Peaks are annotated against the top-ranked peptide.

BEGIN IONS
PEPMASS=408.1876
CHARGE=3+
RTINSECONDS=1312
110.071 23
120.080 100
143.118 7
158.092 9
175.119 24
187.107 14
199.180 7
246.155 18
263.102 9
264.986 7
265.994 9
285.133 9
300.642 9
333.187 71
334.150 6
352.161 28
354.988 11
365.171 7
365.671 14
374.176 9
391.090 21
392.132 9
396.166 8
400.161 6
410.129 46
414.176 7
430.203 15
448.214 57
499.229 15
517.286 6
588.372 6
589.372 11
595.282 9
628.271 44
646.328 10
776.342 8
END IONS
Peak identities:
| m/z | ion |
|---|---|
| 175.119 | y1 |
| 246.155 | y2 |
| 333.187 | y3 |
| 448.214 | y4 |
| 595.282 | y5 |
| 352.161 | b3 |
| 499.229 | b4 |
| 628.271 | b5 |
| 158.092 | y1-NH3 |
| 430.203 | y4-H2O |
| 334.150 | b3-H2O |
| 187.107 | a2 |
| 263.102 | internal-FD |
| 285.133 | internal-HF |
| 396.166 | internal-HFE-H2O |
| 414.176 | internal-HFE |
| 110.071 | immonium H |
| 120.080 | immonium F |
Match: DVHFEFDSAR, probability 99%
Modified residues: none | Chemical formula: C54H75N15O18 | Calculated mass: 1221.5415 Da | Share of listed intensity explained: 70% | Bonds covered: 7 of 9 | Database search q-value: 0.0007 | Measured neutral mass: 1221.541 Da | Order not fixed by the main ion series: D1-H3

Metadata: Metaproteomic analysis of biological traces recovered from historical garments to identify proteins from humans, microbes and other organisms. Thirteen textile samples were analysed. Proteins were digested with trypsin. Instrument | Orbitrap Astral.